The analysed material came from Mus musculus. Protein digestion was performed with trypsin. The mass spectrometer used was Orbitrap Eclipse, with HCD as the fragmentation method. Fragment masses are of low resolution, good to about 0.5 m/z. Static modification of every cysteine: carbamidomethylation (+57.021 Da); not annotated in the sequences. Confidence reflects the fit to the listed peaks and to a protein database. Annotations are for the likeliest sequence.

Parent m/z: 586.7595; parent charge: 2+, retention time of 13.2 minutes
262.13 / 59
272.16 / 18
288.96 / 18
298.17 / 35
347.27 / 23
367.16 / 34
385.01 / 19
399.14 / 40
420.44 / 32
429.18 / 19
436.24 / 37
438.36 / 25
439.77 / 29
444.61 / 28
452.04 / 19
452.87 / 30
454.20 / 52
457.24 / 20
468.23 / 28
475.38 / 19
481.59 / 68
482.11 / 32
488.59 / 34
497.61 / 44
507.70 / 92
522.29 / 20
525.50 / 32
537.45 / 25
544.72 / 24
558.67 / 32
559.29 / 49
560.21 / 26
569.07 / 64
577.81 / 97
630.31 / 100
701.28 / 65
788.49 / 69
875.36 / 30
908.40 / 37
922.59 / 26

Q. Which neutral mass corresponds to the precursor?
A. 1171.504 Da [(m/z − 1.00728) × 2].

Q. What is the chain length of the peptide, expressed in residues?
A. 11 residues long.

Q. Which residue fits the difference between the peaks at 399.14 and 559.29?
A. Peak-to-peak difference 160.15; matches cysteine (C) with carbamidomethylation, residue mass 160.03.

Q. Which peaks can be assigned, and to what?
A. 262.13 y2, 298.17 b3, 367.16 b4-H2O, 399.14 y3, 429.18 y8-H2O^2, 438.36 y8^2, 454.20 b5-H2O, 522.29 y10-H2O^2, 559.29 y4, 577.81 prec-H2O^2, 630.31 y5, 701.28 y6, 788.49 y7, 875.36 y8

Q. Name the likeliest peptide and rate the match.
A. (pyro)-QVSSSAACHSR [confident]

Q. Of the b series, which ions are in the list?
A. b3.

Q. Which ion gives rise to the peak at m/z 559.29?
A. Peak m/z 559.29 -> y4: the last 4 residues (CHSR), charge 1+.